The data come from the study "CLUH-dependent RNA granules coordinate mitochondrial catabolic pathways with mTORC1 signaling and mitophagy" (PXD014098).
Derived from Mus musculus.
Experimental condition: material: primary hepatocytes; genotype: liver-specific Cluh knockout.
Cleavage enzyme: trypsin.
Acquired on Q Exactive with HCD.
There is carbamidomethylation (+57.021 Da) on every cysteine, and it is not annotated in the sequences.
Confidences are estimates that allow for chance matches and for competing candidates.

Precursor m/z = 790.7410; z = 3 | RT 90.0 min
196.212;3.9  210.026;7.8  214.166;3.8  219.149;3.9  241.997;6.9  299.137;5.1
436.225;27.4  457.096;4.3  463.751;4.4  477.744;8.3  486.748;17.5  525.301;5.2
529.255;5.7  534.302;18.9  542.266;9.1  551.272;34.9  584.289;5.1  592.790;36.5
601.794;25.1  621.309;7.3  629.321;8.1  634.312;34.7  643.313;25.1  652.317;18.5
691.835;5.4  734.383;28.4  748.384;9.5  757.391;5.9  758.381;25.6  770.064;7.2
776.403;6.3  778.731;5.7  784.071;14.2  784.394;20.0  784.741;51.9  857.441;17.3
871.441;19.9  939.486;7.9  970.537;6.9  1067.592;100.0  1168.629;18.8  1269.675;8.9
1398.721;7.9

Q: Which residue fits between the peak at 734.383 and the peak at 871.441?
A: They sit 137.058 apart, and that matches histidine (H) (residue mass 137.059).

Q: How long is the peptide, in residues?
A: A total of 19 residues.

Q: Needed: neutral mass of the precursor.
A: 2369.201 Da = 3 × (m/z − 1.00728).

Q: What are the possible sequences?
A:
* TRLEAYHTQ[+0.9840]TTPLVEYYRK [99%]

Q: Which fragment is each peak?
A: 436.225 -> b7(2+), 477.744 -> b8-H2O(2+), 486.748 -> b8(2+), 525.301 -> y8-H2O(2+), 534.302 -> y8(2+), 542.266 -> b9-H2O(2+), 551.272 -> b9(2+), 592.790 -> b10-H2O(2+), 601.794 -> b10(2+), 643.313 -> b11-H2O(2+), 652.317 -> b11(2+), 691.835 -> b12-H2O(2+), 734.383 -> b6, 748.384 -> b13-H2O(2+), 757.391 -> b13(2+), 758.381 -> y5, 784.741 -> precursor-H2O(3+), 857.441 -> y6, 871.441 -> b7, 970.537 -> y7, 1067.592 -> y8, 1168.629 -> y9, 1269.675 -> y10, 1398.721 -> y11